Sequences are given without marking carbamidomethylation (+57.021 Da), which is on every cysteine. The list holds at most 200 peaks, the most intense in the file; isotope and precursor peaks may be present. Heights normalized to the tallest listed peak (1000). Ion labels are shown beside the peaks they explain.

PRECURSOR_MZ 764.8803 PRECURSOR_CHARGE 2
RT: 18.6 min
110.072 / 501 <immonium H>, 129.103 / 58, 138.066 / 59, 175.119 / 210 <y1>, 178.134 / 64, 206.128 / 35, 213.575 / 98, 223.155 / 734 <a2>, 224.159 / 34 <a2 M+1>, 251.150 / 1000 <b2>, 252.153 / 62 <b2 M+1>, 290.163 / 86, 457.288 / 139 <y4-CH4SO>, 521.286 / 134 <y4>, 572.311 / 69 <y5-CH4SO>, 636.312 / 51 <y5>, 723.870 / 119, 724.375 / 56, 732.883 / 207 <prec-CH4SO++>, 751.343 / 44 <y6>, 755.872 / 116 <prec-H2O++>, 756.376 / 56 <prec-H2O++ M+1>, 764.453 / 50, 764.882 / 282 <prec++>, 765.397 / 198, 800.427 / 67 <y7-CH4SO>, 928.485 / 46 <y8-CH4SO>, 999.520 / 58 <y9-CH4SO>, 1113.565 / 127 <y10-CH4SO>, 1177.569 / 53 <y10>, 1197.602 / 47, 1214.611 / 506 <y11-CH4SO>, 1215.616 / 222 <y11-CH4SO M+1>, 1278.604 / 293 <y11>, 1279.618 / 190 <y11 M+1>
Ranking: {"HLTNAQIDDAM(ox)KR": 0.99}
PTMs: oxidation on M11
Formula: C62H105N21O22S
Monoisotopic mass: 1527.7464 Da
Precursor error: -0.2 ppm
Explained intensity: 86%
From protein: Peptidase metallopeptidase domain-containing protein (DPMN_064345, A0A9D4CDF6)
Location: 145-157
Organism: Dreissena polymorpha

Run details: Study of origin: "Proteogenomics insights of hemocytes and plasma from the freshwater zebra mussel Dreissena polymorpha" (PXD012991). The sample was prepared from Dreissena polymorpha. The peptides come from proteins digested with trypsin. The spectra were recorded on Q Exactive.